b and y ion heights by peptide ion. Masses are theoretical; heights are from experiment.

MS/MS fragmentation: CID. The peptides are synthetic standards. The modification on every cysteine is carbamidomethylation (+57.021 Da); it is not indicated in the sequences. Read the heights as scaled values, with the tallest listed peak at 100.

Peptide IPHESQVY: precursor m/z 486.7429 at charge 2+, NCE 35
182.081|42 = y1
211.144|1 = b2
239.126|1 = b4 2+
281.150|10 = y2
346.672|1 = b6 2+
348.203|2 = b3
396.206|24 = b7 2+
409.208|1 = y3
430.201|1 = y7 2+
477.246|12 = b4
496.240|1 = y4
564.278|2 = b5
625.283|1 = y5
692.336|17 = b6
762.342|1 = y6
791.405|100 = b7
859.394|1 = y7

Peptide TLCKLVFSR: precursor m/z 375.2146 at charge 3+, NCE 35
131.579|1 = y2 2+
175.119|6 = y1
205.113|21 = y3 2+
215.139|18 = b2
252.136|1 = b4 2+
254.648|2 = y4 2+
262.151|6 = y2
308.678|3 = b5 2+
311.190|1 = y5 2+
358.212|21 = b6 2+
375.170|1 = b3
375.237|1 = y6 2+
409.219|42 = y3
431.746|6 = b7 2+
455.252|100 = y7 2+
475.262|1 = b8 2+
503.265|2 = b4
508.288|7 = y4
511.794|11 = y8 2+
616.349|5 = b5
621.372|2 = y5
715.417|2 = b6
749.467|1 = y6

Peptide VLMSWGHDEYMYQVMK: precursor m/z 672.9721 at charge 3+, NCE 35
213.160|4 = b2
253.144|1 = y4 2+
278.153|1 = y2
344.200|1 = b3
377.222|1 = y3
400.196|1 = y6 2+
406.200|1 = b7 2+
431.232|1 = b4
463.713|1 = b8 2+
481.727|1 = y7 2+
505.280|2 = y4
528.234|2 = b9 2+
546.249|1 = y8 2+
609.766|5 = b10 2+
617.312|1 = b5
668.344|2 = y5
700.802|6 = y11 2+
756.818|1 = b12 2+
793.842|6 = y12 2+
799.384|3 = y6
811.392|1 = b7
820.847|2 = b13 2+
837.358|21 = y13 2+
870.381|3 = b14 2+
902.878|100 = y14 2+
926.419|1 = b8
959.420|7 = y15 2+
962.447|1 = y7
1055.462|1 = b9
1091.490|1 = y8
1206.517|1 = y9
1218.525|1 = b10
1349.565|1 = b11
1512.629|1 = b12
1640.687|1 = b13

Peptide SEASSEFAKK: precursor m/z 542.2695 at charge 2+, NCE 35
217.082|34 = b2
275.208|4 = y2
288.119|10 = b3
346.245|5 = y3
355.198|2 = y6 2+
375.151|4 = b4
398.714|6 = y7 2+
434.232|100 = y8 2+
462.183|2 = b5
469.217|2 = b9 2+
493.313|16 = y4
498.753|10 = y9 2+
591.226|3 = b6
622.356|9 = y5
709.388|26 = y6
738.294|2 = b7
796.420|49 = y7
809.331|5 = b8
867.457|87 = y8
937.426|7 = b9
996.500|1 = y9

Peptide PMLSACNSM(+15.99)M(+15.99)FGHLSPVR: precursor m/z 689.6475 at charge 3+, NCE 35
229.101|14 = b2
274.187|1 = y2
286.182|1 = y5 2+
342.185|10 = b3
354.711|4 = y6 2+
371.240|6 = y3
383.222|4 = y7 2+
429.217|4 = b4
456.756|3 = y8 2+
458.272|12 = y4
500.254|5 = b5
530.274|7 = y9 2+
571.356|11 = y5
603.792|5 = y10 2+
647.308|17 = y11 2+
660.284|6 = b6
704.329|10 = y12 2+
708.415|3 = y6
748.793|8 = b13 2+
765.437|4 = y7
774.327|4 = b7
784.344|29 = y13 2+
805.335|7 = b14 2+
819.863|24 = y14 2+
861.359|3 = b8
863.379|78 = y15 2+
912.505|5 = y8
919.921|100 = y16 2+
946.912|4 = b17 2+
985.441|13 = y17 2+
1008.395|2 = b9
1059.540|1 = y9
1155.430|1 = b10
1206.576|1 = y10
1293.608|1 = y11
1302.499|1 = b11
1359.520|1 = b12
1496.579|1 = b13

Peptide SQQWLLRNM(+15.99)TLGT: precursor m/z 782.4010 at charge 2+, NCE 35
290.171|2 = y3
344.156|6 = b3
391.219|4 = y4
456.756|2 = b7 2+
461.245|2 = y8 2+
513.778|4 = b8 2+
530.236|10 = b4
538.254|6 = y5
587.295|10 = b9 2+
610.826|5 = y10 2+
637.819|17 = b10 2+
643.320|17 = b5
652.297|23 = y6
674.856|13 = y11 2+
694.361|100 = b11 2+
722.872|50 = b12 2+
756.404|27 = b6
808.398|33 = y7
912.505|29 = b7
921.482|22 = y8
1026.548|10 = b8
1034.566|16 = y9
1173.583|23 = b9
1220.646|13 = y10
1274.631|10 = b10
1348.704|4 = y11
1387.715|3 = b11

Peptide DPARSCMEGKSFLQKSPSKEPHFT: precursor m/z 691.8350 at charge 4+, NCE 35
213.087|1 = b2
251.126|1 = y4 2+
253.466|1 = y6 3+
264.132|1 = b5 2+
267.134|10 = y2
282.477|1 = y7 3+
284.124|1 = b3
344.148|2 = b6 2+
378.167|1 = b10 3+
379.695|1 = y6 2+
386.536|1 = y10 3+
404.193|5 = y3
407.178|1 = b11 3+
409.668|2 = b7 2+
423.211|3 = y7 2+
440.225|5 = b4
456.201|11 = b12 3+
471.738|17 = y8 2+
474.189|8 = b8 2+
501.246|48 = y4
502.700|14 = b9 2+
515.254|24 = y9 2+
515.940|31 = y13 3+
527.257|4 = b5
536.582|2 = b14 3+
566.747|15 = b10 2+
579.280|12 = b15 3+
579.301|12 = y10 2+
587.649|4 = y15 3+
610.263|11 = b11 2+
630.288|15 = y5
640.642|12 = b17 3+
643.330|12 = y11 2+
649.671|6 = y17 3+
669.652|8 = b18 3+
693.351|1 = y18 3+
699.872|5 = y12 2+
712.351|8 = b19 3+
740.340|14 = b13 2+
746.694|19 = y19 3+
755.365|94 = b20 3+
758.383|12 = y6
773.407|15 = y13 2+
787.716|8 = b21 3+
804.369|40 = b14 2+
816.923|44 = y14 2+
818.328|20 = b7
827.739|16 = y21 3+
833.402|64 = b22 3+
845.415|17 = y7
851.418|8 = y22 3+
868.416|100 = b15 2+
882.425|30 = b23 3+
883.769|9 = y23 3+
909.481|17 = y16 2+
911.932|19 = b16 2+
942.468|74 = y8
947.371|33 = b8
960.459|1 = b17 2+
974.002|5 = y17 2+
1004.392|11 = b9
1029.500|25 = y9
1039.522|2 = y18 2+
1119.538|1 = y19 2+
1132.487|8 = b10
1132.544|8 = b20 2+
1157.595|4 = y10
1219.519|1 = b11
1249.599|1 = b22 2+
1276.623|1 = y22 2+
1285.654|1 = y11
1366.588|1 = b12
1479.672|1 = b13
1545.806|1 = y13
1607.730|1 = b14
1632.838|1 = y14

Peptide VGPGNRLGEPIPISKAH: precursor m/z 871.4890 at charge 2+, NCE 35
254.150|1 = b3
311.171|1 = b4
355.209|2 = y3
425.214|1 = b5
431.761|1 = y8 2+
440.735|1 = b9 2+
442.241|9 = y4
489.262|1 = b10 2+
496.282|1 = y9 2+
545.804|3 = b11 2+
555.325|1 = y5
581.315|4 = b6
581.335|4 = y11 2+
594.330|5 = b12 2+
650.872|3 = b13 2+
652.378|38 = y6
659.385|1 = y12 2+
694.388|9 = b14 2+
694.399|9 = b7
716.407|3 = y13 2+
751.421|6 = b8
758.436|9 = b15 2+
765.462|1 = y7
793.954|92 = b16 2+
821.955|8 = y16 2+
862.515|34 = y8
880.464|32 = b9
977.516|2 = b10
991.557|4 = y9
1048.579|5 = y10
1090.600|100 = b11
1161.663|5 = y11
1187.653|1 = b12
1300.737|26 = b13
1317.764|2 = y12
1387.769|7 = b14
1431.807|1 = y13
1488.828|1 = y14
1515.864|18 = b15
1585.881|1 = y15
1586.901|11 = b16

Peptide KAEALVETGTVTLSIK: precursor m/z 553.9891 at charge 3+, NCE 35
165.095|1 = b3 2+
200.139|1 = b2
257.155|2 = b5 2+
260.197|8 = y2
306.689|13 = b6 2+
329.182|3 = b3
330.718|6 = y6 2+
347.229|33 = y3
371.211|29 = b7 2+
381.242|12 = y7 2+
409.753|10 = y8 2+
421.735|48 = b8 2+
450.245|14 = b9 2+
460.277|51 = y9 2+
460.313|51 = y4
500.769|41 = b10 2+
513.303|83 = b5
524.798|22 = y10 2+
550.303|1 = b11 2+
561.361|84 = y5
574.332|8 = y11 2+
600.827|43 = b12 2+
612.372|100 = b6
630.874|3 = y12 2+
657.369|43 = b13 2+
660.429|44 = y6
666.393|3 = y13 2+
700.885|27 = b14 2+
730.914|5 = y14 2+
741.414|82 = b7
757.427|56 = b15 2+
761.477|27 = y7
766.432|5 = y15 2+
818.498|27 = y8
842.462|18 = b8
899.483|7 = b9
919.546|10 = y9
1000.531|5 = b10
1048.589|2 = y10